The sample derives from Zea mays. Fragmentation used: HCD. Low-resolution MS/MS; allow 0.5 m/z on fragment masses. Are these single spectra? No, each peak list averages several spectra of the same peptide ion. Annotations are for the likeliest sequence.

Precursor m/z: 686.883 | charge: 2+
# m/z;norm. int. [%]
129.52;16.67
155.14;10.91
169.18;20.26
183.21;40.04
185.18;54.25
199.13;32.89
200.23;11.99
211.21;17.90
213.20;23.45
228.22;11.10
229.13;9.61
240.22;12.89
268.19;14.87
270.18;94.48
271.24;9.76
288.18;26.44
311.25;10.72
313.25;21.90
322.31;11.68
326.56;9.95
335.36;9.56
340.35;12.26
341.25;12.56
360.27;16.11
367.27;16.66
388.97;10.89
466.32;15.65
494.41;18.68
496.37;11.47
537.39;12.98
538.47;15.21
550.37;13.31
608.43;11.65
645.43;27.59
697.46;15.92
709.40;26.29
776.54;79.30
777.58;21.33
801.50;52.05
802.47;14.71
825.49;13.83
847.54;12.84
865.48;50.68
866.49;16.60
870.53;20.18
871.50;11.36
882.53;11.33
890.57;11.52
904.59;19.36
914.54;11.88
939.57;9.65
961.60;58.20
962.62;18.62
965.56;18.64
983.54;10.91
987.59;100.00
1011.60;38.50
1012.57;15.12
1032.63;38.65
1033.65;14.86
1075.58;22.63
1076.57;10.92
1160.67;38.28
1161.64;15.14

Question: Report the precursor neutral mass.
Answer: 1371.751 Da. Working: subtract the proton mass 1.00728 from the m/z, then multiply by 2.

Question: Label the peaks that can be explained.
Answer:
m/z 185.18: a2
m/z 213.20: b2
m/z 270.18: b3
m/z 313.25: a4
m/z 341.25: b4
m/z 388.97: y8²⁺
m/z 466.32: y4
m/z 537.39: y5
m/z 608.43: y6
m/z 776.54: y8
m/z 777.58: y8 M+1
m/z 847.54: y9
m/z 904.59: y10
m/z 961.60: y11
m/z 962.62: y11 M+1
m/z 1032.63: y12
m/z 1033.65: y12 M+1
m/z 1160.67: y14
m/z 1161.64: y14 M+1

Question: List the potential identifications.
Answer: LVGAAGGAPAAATFAK
Confidence: almost certain

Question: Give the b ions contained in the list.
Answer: b2, b3 and b4.